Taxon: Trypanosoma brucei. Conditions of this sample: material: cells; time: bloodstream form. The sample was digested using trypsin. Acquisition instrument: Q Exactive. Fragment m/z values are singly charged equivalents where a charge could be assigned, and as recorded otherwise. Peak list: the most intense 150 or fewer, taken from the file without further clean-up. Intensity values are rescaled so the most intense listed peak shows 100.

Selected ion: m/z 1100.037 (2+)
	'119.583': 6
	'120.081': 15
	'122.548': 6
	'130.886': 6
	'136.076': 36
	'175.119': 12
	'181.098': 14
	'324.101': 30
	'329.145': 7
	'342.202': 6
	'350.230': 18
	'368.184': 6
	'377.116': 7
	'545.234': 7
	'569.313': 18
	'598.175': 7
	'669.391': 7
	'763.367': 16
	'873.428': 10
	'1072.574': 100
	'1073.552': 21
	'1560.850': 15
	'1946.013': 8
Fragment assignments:
763.37	y6
1072.57	y9 +PLV
1560.85	y13
324.10	b2 +YC[Carbamidomethyl]
342.20	int DLL
377.12	int C[Carbamidomethyl]TD
569.31	int PLVC[Carbamidomethyl]V
120.08	immonium F
136.08	immonium Y
Potential peptides:
- YC[Carbamidomethyl]TDVFDLLPLVC[Carbamidomethyl]VVEEK (toss-up, 60%)
Measured neutral mass: 2198.059 Da